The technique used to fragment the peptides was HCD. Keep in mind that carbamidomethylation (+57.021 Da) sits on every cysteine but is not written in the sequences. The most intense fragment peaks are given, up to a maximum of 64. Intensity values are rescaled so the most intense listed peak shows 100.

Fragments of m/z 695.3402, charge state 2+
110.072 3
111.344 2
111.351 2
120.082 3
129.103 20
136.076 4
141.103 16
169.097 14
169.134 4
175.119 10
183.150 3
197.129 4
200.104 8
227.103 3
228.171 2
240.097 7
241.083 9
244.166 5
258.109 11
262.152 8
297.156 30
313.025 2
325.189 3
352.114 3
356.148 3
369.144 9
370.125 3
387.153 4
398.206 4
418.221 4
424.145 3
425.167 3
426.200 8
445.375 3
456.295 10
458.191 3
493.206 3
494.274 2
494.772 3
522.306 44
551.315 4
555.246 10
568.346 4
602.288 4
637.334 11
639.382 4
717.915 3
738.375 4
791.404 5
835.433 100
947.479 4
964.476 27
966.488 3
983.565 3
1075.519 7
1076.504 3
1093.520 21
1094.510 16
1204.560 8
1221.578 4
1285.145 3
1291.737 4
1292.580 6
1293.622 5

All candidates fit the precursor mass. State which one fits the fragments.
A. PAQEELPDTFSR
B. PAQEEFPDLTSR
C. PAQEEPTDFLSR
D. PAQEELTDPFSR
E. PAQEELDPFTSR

C, namely PAQEEPTDFLSR.

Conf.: very strong
Fragment assignments: F immonium at 120.082; a2 at 141.103; b2 at 169.097; y1 at 175.119; int. AQ at 200.104; int. EP at 227.103; int. QE-18 at 240.097; int. QE at 258.109; y2 at 262.152; b3 at 297.156; int. EEP at 356.148; int. QEE-18 at 369.144; int. QEE at 387.153; a4 at 398.206; y7^2 at 418.221; b4 at 426.200; int. AQEE at 458.191; y4 at 522.306; b5 at 555.246; y10-18^2 at 602.288; y5 at 637.334; y6 at 738.375; y7 at 835.433; y8 at 964.476; y9 at 1093.520; y10-17 at 1204.560; y10 at 1221.578